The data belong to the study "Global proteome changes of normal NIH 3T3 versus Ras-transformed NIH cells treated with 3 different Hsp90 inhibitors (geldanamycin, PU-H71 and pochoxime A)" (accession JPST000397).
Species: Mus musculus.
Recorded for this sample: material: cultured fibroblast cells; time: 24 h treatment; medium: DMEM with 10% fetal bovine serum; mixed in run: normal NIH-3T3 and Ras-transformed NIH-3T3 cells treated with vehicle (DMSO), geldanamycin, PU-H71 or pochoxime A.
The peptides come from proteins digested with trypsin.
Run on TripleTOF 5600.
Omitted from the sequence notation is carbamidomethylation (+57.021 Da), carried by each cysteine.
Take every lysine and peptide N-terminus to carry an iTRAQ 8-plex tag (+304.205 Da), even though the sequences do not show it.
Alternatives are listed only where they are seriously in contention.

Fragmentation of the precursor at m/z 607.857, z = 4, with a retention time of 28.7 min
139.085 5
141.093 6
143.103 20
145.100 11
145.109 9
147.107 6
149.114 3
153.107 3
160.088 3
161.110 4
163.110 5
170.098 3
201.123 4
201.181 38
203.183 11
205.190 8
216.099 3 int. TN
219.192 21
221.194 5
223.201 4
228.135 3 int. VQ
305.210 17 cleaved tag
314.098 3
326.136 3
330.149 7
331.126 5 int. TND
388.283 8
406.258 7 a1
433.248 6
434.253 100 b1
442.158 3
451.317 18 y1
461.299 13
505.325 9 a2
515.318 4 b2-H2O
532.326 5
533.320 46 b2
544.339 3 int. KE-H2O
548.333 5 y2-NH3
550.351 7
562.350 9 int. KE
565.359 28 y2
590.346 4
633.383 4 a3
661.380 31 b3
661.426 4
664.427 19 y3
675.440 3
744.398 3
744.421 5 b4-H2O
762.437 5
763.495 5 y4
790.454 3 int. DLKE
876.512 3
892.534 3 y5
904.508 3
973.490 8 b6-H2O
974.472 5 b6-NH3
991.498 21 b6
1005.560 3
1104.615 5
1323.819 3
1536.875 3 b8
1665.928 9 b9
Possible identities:
#1 EVQTNDLKEVVNK [99%]
Intensity explained: 59%; Measured neutral mass: 2427.399 Da